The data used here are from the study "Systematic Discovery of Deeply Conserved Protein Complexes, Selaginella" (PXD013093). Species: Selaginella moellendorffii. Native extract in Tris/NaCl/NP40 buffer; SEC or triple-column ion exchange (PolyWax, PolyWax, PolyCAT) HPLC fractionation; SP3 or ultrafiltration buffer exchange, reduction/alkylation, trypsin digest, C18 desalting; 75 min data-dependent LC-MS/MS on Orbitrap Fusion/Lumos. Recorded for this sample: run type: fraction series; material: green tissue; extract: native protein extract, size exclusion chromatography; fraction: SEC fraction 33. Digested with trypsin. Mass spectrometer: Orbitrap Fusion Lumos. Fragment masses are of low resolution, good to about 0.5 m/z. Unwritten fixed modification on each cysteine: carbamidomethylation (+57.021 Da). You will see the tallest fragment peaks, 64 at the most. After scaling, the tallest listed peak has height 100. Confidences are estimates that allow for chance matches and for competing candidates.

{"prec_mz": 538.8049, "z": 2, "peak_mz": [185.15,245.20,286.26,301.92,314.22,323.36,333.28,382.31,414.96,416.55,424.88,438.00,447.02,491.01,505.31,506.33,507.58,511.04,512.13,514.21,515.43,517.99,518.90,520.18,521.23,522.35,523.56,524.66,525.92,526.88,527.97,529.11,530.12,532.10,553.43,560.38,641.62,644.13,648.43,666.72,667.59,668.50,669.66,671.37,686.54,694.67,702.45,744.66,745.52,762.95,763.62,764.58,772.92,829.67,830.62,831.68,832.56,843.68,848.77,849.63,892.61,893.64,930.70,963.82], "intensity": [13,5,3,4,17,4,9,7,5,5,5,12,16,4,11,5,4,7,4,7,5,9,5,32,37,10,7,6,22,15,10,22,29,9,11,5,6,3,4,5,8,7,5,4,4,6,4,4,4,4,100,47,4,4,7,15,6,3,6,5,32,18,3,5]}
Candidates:
1. LAEPLGYVSK (high, 99%)
Error: +3.6 ppm | Cleavages seen: 6 of 9 | Observed mass: 1075.595 Da
Assigned peaks: 763.62 [y7], 764.58 [y7 isotope], 892.61 [y8], 530.12 [precursor-H2O 2+], 893.64 [y8 isotope], 314.22 [b3], 447.02 [y8 2+], 185.15 [b2], 438.00 [y8-H2O 2+], 553.43 [y5], 333.28 [y3], 382.31 [y7 2+], 745.52 [y7-H2O], 648.43 [y6-H2O], 930.70 [b9], 286.26 [a3], 843.68 [b8]